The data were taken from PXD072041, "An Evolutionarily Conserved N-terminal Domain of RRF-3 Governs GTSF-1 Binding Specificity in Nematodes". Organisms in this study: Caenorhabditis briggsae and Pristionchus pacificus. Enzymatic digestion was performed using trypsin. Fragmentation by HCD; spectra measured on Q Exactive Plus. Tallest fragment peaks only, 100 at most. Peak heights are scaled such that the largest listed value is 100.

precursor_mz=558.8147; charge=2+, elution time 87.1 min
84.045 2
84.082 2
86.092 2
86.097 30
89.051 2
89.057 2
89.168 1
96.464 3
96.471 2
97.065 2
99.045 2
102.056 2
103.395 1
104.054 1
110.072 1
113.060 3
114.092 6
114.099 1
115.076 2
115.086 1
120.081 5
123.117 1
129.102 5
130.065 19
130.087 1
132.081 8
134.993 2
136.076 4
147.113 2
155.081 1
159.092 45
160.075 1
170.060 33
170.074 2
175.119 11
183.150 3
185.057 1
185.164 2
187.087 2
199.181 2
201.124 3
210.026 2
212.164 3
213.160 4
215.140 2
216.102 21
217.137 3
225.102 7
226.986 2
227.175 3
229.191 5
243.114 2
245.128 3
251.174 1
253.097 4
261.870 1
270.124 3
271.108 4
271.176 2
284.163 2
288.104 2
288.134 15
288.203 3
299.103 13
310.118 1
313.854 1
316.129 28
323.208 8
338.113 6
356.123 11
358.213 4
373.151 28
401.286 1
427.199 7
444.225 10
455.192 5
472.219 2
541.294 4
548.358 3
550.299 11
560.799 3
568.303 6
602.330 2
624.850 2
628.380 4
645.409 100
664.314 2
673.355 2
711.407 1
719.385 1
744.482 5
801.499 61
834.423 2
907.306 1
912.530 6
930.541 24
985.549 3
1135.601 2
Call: WEGVPFILR (99%)
Peak identities: y5+ = 645.409, y7+ = 801.499, imm W = 159.092, imm L/I = 86.097, b3+ = 373.151, b2+ = 316.129, y8+ = 930.541, a2+ = 288.134, y1+ = 175.119, parent-NH3++ = 550.299, a4+ = 444.225, y5++ = 323.208, y8-H2O+ = 912.530, y6+ = 744.482, imm F = 120.081, int PFI = 358.213, y5-NH3+ = 628.380, int IL = 227.175, y2+ = 288.203, y4+ = 548.358, int PF = 245.128, int IL-CO = 199.181, b4+ = 472.219, imm E-H2O = 84.045, y2-NH3+ = 271.176, imm E = 102.056, y3+ = 401.286